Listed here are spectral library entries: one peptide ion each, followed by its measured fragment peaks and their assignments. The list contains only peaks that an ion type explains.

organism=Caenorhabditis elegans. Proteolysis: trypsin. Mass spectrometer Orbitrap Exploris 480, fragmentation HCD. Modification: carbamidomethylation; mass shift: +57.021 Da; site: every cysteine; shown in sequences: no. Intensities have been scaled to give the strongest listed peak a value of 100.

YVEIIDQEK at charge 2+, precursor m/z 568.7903
129.10 [3.9] y1-H2O+
130.09 [1.8] y1-NH3+
136.07 [82.3] imm. Y
147.11 [4.0] y1+
201.12 [3.8] internal VE-CO
215.14 [4.2] internal EI-CO
229.12 [6.7] internal VE
235.14 [100.0] a2+
243.13 [4.3] internal EI
244.09 [2.7] internal DQ
258.14 [2.6] y2-H2O+
263.14 [27.6] b2+
276.15 [3.4] y2+
316.67 [1.8] y5++
357.18 [3.3] internal IDQ
373.13 [2.8] internal DQE
386.20 [4.7] y3-H2O+
387.19 [5.2] y3-NH3+
392.18 [12.6] b3+
404.21 [7.0] y3+
470.25 [1.8] internal IIDQ
486.22 [2.9] internal IDQE
502.22 [2.6] y4-NH3+
505.27 [1.9] b4+
519.24 [18.0] y4+
632.32 [27.2] y5+
745.40 [22.6] y6+
856.43 [13.7] y7-H2O+
874.45 [61.9] y7+
973.51 [9.3] y8+
Estimated confidence: 0.90

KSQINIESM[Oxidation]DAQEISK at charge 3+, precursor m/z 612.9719
129.10 [47.1] y1-H2O+
130.09 [18.7] y1-NH3+
147.11 [38.9] y1+
216.13 [9.1] b2+
234.14 [60.0] y2+
286.16 [14.5] b5++
344.19 [12.5] b3+
347.23 [11.2] y3+
350.10 [8.6] internal SM[Oxidation]D
440.25 [9.4] b4-NH3+
444.17 [13.2] internal DAQE
457.28 [27.3] b4+
476.27 [23.2] y4+
512.73 [14.0] y9++
554.29 [52.0] b5-NH3+
571.32 [63.6] b5+
587.29 [12.8] y5-NH3+
604.32 [30.5] y5+
656.40 [10.7] a6+
667.37 [13.2] b6-NH3+
675.36 [42.6] y6+
684.40 [74.4] b6+
790.39 [100.0] y7+
813.43 [40.7] b7+
873.43 [11.0] y8-CH4SO+
882.46 [18.5] b8-H2O+
937.41 [17.3] y8+
960.45 [43.6] y9-CH4SO+
1024.46 [48.3] y9+
1153.50 [14.1] y10+
Estimated confidence: 0.99